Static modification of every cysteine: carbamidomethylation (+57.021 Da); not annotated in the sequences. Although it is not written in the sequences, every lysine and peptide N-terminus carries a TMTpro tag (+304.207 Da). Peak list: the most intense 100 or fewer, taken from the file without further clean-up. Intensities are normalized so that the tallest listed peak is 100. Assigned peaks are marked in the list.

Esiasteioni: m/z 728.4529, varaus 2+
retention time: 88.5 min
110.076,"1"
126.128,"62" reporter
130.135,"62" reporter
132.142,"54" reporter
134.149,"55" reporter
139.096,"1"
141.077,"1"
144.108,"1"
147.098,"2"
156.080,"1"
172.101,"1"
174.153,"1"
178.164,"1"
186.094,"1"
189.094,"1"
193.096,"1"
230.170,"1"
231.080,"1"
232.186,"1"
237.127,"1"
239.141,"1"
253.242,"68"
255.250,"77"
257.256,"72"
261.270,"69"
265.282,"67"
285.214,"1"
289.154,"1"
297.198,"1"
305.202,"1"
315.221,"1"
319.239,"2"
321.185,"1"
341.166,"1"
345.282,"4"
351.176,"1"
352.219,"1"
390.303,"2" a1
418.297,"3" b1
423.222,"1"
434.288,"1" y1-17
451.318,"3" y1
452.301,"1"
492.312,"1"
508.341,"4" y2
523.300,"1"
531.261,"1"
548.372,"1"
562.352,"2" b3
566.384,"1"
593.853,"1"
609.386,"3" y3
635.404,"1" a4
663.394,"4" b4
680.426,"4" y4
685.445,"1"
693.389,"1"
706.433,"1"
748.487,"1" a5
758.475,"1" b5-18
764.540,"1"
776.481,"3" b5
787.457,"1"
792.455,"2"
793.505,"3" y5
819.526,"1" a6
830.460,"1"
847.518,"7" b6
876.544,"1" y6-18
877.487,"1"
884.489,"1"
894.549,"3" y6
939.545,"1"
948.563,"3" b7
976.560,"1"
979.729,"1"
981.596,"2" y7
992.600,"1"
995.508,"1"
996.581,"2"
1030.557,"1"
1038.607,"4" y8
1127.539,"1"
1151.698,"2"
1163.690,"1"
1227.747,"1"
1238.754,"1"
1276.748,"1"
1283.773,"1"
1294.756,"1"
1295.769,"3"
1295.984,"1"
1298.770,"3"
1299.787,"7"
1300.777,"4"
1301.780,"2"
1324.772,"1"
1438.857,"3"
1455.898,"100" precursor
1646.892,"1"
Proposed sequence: LGSTLATGK
Certainty: highly likely, 90%
Close rivals: none
Molecular formula: C52[13C]14H116N12[15N]4O19; Error: -2.8 ppm; Matched intensity: 47%; Backbone bonds with an ion: 8 of 8; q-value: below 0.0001; Protein's organism: Cricetulus griseus; Measured neutral mass: 1454.891 Da; Residues whose order the peaks leave open: none

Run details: Species of origin: Cricetulus griseus. The sample: run type: fraction series; strain: CHO-K1 GS; material: cells; extract: tryptic peptides, high pH reversed-phase fraction; fraction: fraction 4. Protease for the digest: trypsin. Instrument used: timsTOF Pro.